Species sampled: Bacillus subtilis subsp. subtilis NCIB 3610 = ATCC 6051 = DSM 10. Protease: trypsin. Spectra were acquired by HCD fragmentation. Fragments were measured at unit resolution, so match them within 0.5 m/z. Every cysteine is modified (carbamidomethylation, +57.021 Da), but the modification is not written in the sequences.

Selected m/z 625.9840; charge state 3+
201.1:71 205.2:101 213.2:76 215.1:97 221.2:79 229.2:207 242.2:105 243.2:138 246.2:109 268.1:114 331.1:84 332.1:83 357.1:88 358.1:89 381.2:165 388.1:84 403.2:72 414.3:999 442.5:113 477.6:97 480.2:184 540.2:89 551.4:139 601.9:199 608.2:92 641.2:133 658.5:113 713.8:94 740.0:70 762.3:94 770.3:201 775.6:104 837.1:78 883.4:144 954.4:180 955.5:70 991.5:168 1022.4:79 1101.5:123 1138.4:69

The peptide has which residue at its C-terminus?
Arginine, i.e. R.

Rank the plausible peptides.
GFGGNQITFALETHLDR (prob. 0.99)

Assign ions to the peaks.
205.2 → b2
388.1 → b8++
403.2 → y3
442.5 → y7++
477.6 → y8++
540.2 → y4
551.4 → y9++
601.9 → y10++
641.2 → y5
658.5 → y11++
713.8 → y12-NH3++ or y12-H2O++
770.3 → y6
883.4 → y7
954.4 → y8
955.5 → y8 13C
1101.5 → y9

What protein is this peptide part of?
Probable xanthine dehydrogenase subunit D (pucD, O32144), residues 348 to 364.

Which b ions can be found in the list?
b2 and b8.

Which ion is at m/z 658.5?
m/z 658.5: y11++, the last 11 residues (ITFALETHLDR), charge 2+.

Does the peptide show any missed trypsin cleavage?
Missed cleavages: none.